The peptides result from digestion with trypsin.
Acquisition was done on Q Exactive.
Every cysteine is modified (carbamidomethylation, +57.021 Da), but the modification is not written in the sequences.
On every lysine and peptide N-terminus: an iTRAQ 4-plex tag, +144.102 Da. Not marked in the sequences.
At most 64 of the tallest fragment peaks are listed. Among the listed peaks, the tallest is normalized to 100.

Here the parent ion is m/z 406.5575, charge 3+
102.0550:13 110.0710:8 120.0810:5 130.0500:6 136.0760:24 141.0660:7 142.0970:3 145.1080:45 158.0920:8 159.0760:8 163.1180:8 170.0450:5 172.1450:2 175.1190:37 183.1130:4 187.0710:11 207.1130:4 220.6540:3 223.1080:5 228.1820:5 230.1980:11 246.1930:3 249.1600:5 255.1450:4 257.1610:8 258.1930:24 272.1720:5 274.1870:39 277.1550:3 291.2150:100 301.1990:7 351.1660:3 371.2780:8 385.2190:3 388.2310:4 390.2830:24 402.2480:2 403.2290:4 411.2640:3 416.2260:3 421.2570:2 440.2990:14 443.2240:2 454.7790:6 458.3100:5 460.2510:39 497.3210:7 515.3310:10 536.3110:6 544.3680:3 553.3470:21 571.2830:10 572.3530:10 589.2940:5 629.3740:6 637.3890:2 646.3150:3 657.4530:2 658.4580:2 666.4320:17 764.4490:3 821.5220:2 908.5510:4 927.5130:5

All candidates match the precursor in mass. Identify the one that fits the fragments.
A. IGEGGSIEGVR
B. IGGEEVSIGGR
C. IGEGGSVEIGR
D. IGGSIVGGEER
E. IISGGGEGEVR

The answer is IISGGGEGEVR, option E. Matched ions (b and y): 4 for A, 3 for B, 2 for C, 4 for D and 12 for E.

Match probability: 99%
Marked peaks: 102.06 immonium E, 145.11 whole tag, 158.09 y1-NH3, 175.12 y1, 230.20 a1, 257.16 y2-NH3, 258.19 b1, 274.19 y2, 371.28 b2, 385.22 y3-H2O, 403.23 y3, 440.30 b3-H2O, 443.22 y4-NH3, 458.31 b3, 460.25 y4, 497.32 b4-H2O, 515.33 b4, 571.28 y5-H2O, 572.35 b5, 589.29 y5, 629.37 b6, 646.32 y6